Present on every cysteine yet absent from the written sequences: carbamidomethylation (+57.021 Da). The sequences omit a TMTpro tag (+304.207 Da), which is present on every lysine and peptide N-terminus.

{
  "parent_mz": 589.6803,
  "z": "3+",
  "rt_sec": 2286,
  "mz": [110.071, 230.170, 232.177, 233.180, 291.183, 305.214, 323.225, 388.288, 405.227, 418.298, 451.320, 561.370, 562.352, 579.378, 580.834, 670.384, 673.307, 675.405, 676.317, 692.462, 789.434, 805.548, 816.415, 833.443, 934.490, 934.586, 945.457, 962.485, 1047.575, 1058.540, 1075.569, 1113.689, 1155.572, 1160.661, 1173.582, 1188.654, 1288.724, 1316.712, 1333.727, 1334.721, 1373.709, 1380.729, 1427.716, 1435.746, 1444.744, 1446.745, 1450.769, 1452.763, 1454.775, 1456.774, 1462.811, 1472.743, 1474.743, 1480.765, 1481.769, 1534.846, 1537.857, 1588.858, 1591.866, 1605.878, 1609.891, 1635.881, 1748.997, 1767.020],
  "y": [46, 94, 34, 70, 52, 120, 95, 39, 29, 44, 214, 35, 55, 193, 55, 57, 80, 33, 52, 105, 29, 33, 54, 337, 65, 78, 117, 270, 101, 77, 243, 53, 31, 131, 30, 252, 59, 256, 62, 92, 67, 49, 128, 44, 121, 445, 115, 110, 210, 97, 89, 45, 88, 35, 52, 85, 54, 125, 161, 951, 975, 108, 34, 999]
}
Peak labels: y1 +K (451.320); y2 +Q (579.378); y3 +I (692.462); y4 +L (805.548); y5 +E (934.586); b4 (833.443); b5 +E (962.485); b6 +L (1075.569); b7 +I (1188.654); b8 +Q (1316.712); y2-H2O (561.370); y2-NH3 (562.352); b4-NH3 (816.415); b5-NH3 (945.457); b6-NH3 (1058.540); a5 (934.490); a6 (1047.575); a7 (1160.661); a8 (1288.724); precursor (1767.020); cleaved tag (305.214)
Possible identities:
* QREDELIQK, firm
PTMs: only the fixed ones
Calculated monoisotopic mass: 1766.0183 Da
Precursor mass error: +0.4 ppm
Bonds covered: 5 of 8
Observed mass: 1766.019 Da

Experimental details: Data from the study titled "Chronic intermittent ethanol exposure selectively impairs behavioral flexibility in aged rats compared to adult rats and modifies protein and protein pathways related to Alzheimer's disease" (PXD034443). The sample is from Rattus norvegicus. Experimental condition: material: hippocampus; time: aged (70 weeks old at start); tmt mix: ethanol gavage and water gavage rats; fraction: 19. Cleaved with trypsin. Analysis was carried out on Q Exactive HF.